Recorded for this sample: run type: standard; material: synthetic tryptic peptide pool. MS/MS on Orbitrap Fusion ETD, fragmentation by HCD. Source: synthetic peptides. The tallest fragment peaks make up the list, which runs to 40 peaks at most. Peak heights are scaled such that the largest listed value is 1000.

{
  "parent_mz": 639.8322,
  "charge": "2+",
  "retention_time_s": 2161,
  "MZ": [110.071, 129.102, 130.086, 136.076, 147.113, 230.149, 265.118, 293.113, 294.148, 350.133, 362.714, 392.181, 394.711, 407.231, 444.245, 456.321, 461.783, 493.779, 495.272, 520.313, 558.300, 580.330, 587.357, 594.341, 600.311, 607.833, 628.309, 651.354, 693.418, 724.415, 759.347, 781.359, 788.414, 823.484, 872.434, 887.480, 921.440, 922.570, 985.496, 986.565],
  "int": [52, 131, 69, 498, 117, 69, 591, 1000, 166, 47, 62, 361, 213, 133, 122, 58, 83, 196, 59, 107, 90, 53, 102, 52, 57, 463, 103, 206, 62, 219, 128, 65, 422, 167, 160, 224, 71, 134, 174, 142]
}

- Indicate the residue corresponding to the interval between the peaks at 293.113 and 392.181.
  Observed difference: 99.068. Matching residue: valine (V). Residue mass: 99.068.

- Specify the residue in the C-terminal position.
  Lysine, K.

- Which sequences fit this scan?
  {"YEVVHMLLM[Oxidation]K": "99%"}

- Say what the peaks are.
  - immonium H, 110.071
- y1-18, 129.102
- y1-17, 130.086
- immonium Y, 136.076
- y1, 147.113
- y2-64, 230.149
- a2, 265.118
- b2, 293.113
- y2, 294.148
- y6-64^2, 362.714
- b3, 392.181
- y6^2, 394.711
- y3, 407.231
- y7^2, 444.245
- y4-64, 456.321
- y8-64^2, 461.783
- y8^2, 493.779
- internal HMLL, 495.272
- y4, 520.313
- y9^2, 558.300
- y5-64, 587.357
- a5, 600.311
- parent-64^2, 607.833
- b5, 628.309
- y5, 651.354
- y6-64, 724.415
- b6, 759.347
- y6, 788.414
- y7-64, 823.484
- b7, 872.434
- y7, 887.480